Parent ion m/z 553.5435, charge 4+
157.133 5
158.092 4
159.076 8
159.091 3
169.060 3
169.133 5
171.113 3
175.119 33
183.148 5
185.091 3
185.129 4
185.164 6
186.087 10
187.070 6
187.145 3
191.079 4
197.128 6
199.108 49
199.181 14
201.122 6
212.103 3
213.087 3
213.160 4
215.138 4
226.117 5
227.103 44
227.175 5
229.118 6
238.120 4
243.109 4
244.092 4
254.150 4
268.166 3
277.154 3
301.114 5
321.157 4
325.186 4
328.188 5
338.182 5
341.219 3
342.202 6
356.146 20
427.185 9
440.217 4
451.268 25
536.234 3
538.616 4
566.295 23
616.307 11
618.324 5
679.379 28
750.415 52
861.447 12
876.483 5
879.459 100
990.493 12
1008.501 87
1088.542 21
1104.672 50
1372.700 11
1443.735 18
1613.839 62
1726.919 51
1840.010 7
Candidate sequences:
1) ADGQILGLAHSDRDVVEFLR (prob. 90%)
Theoretical neutral mass: 2210.1444 Da
Precursor error: +0.2 ppm
Protein: Uncharacterized protein (SRIMR7_28975, A0ABY3Z791)
Location: 20-39
Protein's organism: Streptomyces rimosus
Order not fixed by the main ion series: A1-D2, G7-L8, S11-L19
Peak labels: [(175.12, "y1 +R"), (618.32, "y10^2"), (1372.70, "y11 +H"), (1443.74, "y12 +A"), (1613.84, "y14 +GL"), (538.62, "y14^3"), (1726.92, "y15 +L"), (1840.01, "y16 +I"), (187.07, "b2 +AD"), (244.09, "b3 +G"), (158.09, "y1-17"), (566.30, "y9-17^2"), (169.06, "b2-18"), (750.42, "b8-18"), (159.08, "a2"), (301.11, "int. DGQ"), (328.19, "int. VVE")]

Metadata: This one is from Streptomyces rimosus subsp. rimosus. The digesting enzyme was trypsin. Mass spectrometer: Q Exactive HF. Fragment peaks have been charge-reduced to 1+ wherever their charge could be determined.